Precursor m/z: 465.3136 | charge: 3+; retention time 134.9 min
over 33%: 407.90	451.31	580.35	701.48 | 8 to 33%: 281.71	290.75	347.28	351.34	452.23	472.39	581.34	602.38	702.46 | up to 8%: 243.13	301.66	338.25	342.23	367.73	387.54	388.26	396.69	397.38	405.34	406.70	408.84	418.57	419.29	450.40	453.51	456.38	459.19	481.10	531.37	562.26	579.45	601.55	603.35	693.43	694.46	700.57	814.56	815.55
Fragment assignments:
m/z 290.75: y2++
m/z 347.28: y3++
m/z 351.34: b4++
m/z 396.69: y4++
m/z 407.90: b5++
m/z 451.31: y1+
m/z 452.23: y1+ isotope
m/z 472.39: b6++
m/z 562.26: y2-H2O+
m/z 580.35: y2+
m/z 581.34: y2+ isotope
m/z 602.38: b3+
m/z 603.35: b3+ isotope
m/z 693.43: y3+
m/z 694.46: y3+ isotope
m/z 701.48: b4+
m/z 702.46: b4+ isotope
m/z 814.56: b5+
m/z 815.55: b5+ isotope
Suggested sequence: [+304.2071]-LIAVLEK[+304.2071] (0.70) / [+304.2071]-LLAVLEK[+304.2071] (0.30)
Leucine and isoleucine cannot be told apart here.

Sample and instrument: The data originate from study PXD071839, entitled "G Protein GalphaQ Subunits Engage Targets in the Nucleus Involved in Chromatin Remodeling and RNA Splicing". Biological source: Homo sapiens. Conditions of this sample: strain: HEK293A; material: cells; extract: streptavidin pulldown of biotinylated proteins; multiplexed conditions: Galphaq(Q209L)-TurboID, Galphaq(wild type)-TurboID, TurboID-CaaX control. The digesting enzyme was trypsin. Instrument: Orbitrap Fusion; fragmentation: CID. The fragment scans are low resolution (about ±0.5 m/z).